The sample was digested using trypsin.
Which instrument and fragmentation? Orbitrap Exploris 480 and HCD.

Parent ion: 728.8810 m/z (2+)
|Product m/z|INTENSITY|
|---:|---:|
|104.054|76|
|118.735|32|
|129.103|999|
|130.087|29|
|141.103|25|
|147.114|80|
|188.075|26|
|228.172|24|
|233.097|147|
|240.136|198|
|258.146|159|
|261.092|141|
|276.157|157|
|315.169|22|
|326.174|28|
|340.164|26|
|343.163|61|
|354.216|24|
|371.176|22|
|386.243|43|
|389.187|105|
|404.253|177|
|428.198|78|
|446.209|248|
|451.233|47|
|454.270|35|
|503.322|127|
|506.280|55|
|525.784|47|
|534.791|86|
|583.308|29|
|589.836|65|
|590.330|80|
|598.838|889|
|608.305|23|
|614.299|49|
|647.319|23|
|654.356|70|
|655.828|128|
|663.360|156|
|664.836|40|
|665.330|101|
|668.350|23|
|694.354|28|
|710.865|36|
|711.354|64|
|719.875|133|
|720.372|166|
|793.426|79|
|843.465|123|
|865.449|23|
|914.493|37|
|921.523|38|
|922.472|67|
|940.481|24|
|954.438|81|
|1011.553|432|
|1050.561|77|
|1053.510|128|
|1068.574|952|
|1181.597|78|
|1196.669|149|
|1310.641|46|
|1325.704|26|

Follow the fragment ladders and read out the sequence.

Given a precursor m/z of 728.8810 and a charge of 2+, the neutral mass equals 1455.747 Da.

y series, C-terminal residue first, counted from water plus a proton (19.018):
y1 147.114: +128.096 = K
y2 276.157: +129.043 = E
y3 404.253: +128.096 = K
y4 503.322: +99.069 = V
y ion 843.465: +340.143 = a stretch of undetermined residues
y ion 914.493: +71.028 = A
y ion 1011.553: +97.060 = P
y ion 1068.574: +57.021 = G
y ion 1196.669: +128.095 = K
y ion 1325.704: +129.035 = E
Spacing between the final y ion and MH+: 131.05 = M

b series | from N-terminus | start H+ (1.007):
b2 261.092: +260.085 = a mass that would fit E + M
b3 389.187: +128.095 = K
b4 446.209: +57.022 = G
b6 614.299: +168.090 = a mass that would fit A + P
b ion 954.438: +340.139 = a stretch of undetermined residues
b ion 1053.510: +99.072 = V
b ion 1181.597: +128.087 = K
b ion 1310.641: +129.044 = E
End of the b ladder to MH+ - H2O: 128.10 = K

So far the sequence reads MEKGPA[340.139 Da]VKEK, with masses in place of the unread parts.

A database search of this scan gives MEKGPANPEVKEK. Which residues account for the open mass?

NPE weighs 340.138, for the gap of 340.139.
Total: 1455.739 Da calculated, 1455.747 Da from the precursor.

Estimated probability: 98%
Marked peaks: 129.103 (y1-H2O) | 1068.574 (y10) | 598.838 (y11++) | 1011.553 (y9) | 446.209 (b4) | 404.253 (y3) | 720.372 (parent-NH3++) | 258.146 (y2-H2O) | 276.157 (y2) | 663.360 (y12++) | 1196.669 (y11) | 233.097 (a2) | 261.092 (b2) | 719.875 (parent-H2O++) | 655.828 (b12++) | 1053.510 (b10) | 503.322 (y4) | 843.465 (y7) | 389.187 (b3) | 534.791 (y10++) | 954.438 (b9) | 147.114 (y1) | 590.330 (y11-NH3++) | 428.198 (b4-H2O) | 1181.597 (b11) | 1050.561 (y10-H2O) | 104.054 (M immonium) | 654.356 (y12-H2O++) | 589.836 (y11-H2O++) | 506.280 (y9++) | 614.299 (b6) | 525.784 (y10-H2O++) | 1310.641 (b12) | 386.243 (y3-H2O) | 914.493 (y8) | 454.270 (int PEVK) | 583.308 (int PEVKE) | 130.087 (y1-NH3) | 326.174 (int PEV) | 340.164 (int GPAN) | 1325.704 (y12) | 354.216 (int KGPA) | 228.172 (int VK) | 608.305 (int PANPEV) | 647.319 (b12-NH3++) | 371.176 (b3-H2O) | 315.169 (int EKG)